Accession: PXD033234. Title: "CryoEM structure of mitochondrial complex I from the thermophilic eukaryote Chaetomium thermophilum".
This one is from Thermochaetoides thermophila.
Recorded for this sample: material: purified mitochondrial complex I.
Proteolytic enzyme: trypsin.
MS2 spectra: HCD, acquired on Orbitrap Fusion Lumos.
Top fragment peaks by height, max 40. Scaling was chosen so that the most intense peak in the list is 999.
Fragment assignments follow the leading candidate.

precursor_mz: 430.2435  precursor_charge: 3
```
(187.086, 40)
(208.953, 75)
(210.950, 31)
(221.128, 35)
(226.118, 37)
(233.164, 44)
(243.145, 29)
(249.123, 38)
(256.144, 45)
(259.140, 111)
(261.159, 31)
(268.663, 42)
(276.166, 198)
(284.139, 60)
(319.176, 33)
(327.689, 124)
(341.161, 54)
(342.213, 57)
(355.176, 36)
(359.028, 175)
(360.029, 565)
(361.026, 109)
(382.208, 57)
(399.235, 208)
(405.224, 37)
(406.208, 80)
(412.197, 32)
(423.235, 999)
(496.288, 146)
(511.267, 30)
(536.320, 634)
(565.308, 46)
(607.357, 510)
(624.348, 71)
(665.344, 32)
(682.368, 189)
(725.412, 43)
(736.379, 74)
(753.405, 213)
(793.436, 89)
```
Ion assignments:
y2 +TR: 276.166
y3 +F: 423.235
y4 +I: 536.320
y4^2: 268.663
y5 +A: 607.357
y6 +W: 793.436
b2 +KN: 243.145
b3 +V: 342.213
b4 +G: 399.235
b5 +P: 496.288
b6 +W: 682.368
b7 +A: 753.405
y2-NH3: 259.140
y3-H2O: 405.224
y3-NH3: 406.208
b2-NH3: 226.118
b4-NH3: 382.208
b6-NH3: 665.344
b7-NH3: 736.379
a7: 725.412
int FT-CO: 221.128
int IF-CO: 233.164
int FT: 249.123
int PW-CO: 256.144
int IF: 261.159
int PW: 284.139
int GPW: 341.161
int PWA: 355.176
int GPWA: 412.197
Peptide candidates:
1) KNVGPWAIFTR (0.99)
Calculated mass: 1287.7088 Da
From protein: NADH-ubiquinone oxidoreductase-like protein (CTHT_0016630, G0S2B3)
Residues: 44-54
Taxon: Chaetomium thermophilum